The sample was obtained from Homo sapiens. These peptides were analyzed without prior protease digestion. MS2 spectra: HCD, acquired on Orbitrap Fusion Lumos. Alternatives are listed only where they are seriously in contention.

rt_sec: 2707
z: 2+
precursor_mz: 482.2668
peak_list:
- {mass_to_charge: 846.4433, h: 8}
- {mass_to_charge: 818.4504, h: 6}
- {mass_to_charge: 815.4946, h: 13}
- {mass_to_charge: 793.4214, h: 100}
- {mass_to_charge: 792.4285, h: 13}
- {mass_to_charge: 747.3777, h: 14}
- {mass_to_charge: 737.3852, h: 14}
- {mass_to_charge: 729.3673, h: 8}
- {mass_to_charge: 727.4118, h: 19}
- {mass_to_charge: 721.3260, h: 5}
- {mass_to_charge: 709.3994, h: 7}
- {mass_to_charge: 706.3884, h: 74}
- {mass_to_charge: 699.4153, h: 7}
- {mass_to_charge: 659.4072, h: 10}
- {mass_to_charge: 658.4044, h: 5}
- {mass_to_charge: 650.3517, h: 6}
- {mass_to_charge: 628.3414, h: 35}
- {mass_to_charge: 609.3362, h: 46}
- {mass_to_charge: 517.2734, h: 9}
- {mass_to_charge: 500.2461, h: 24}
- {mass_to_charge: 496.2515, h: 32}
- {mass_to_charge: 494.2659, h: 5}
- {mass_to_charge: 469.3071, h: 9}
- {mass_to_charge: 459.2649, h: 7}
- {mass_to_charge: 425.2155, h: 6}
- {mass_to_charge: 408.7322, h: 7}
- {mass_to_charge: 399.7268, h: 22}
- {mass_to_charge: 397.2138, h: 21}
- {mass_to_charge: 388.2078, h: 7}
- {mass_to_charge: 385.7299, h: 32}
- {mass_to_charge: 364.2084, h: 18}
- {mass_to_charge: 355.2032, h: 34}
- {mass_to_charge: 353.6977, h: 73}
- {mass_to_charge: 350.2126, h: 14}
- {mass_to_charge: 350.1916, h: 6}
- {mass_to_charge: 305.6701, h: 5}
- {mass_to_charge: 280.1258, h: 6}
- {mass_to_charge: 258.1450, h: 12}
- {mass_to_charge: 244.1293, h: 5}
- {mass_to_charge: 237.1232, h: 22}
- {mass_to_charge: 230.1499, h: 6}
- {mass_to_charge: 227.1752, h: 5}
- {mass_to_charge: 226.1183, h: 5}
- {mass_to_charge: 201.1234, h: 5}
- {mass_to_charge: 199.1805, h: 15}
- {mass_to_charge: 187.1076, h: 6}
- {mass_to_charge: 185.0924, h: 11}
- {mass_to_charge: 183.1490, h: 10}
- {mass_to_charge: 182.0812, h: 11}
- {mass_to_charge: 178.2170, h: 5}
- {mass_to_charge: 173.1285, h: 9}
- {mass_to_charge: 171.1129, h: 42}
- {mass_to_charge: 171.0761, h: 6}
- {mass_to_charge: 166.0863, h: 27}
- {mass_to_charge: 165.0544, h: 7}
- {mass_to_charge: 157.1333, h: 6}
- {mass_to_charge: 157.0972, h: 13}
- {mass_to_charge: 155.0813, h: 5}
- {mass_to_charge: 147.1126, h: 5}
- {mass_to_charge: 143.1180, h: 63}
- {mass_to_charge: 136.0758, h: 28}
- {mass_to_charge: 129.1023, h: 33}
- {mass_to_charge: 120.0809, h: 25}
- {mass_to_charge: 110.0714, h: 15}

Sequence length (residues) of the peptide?
9 residues in total.

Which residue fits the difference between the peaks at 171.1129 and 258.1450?
Subtraction gives 87.0321, which matches the residue mass of serine (S) (87.0320).

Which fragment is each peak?
Imm-Y at 136.0758; a2 at 143.1180; internal-SP-CO at 157.0972; b2 at 171.1129; y1 at 182.0812; internal-SP at 185.0924; internal-VS at 187.1076; a3 at 230.1499; b3 at 258.1450; y6²⁺ at 353.6977; y7-H2O²⁺ at 388.2078; y7²⁺ at 397.2138; y3 at 425.2155; y4 at 496.2515; y5 at 609.3362; y6 at 706.3884; y7 at 793.4214

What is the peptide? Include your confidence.
AVSPLARSY - confident

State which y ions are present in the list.
y1, y3, y4, y5, y6 and y7.

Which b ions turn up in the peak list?
b2 and b3.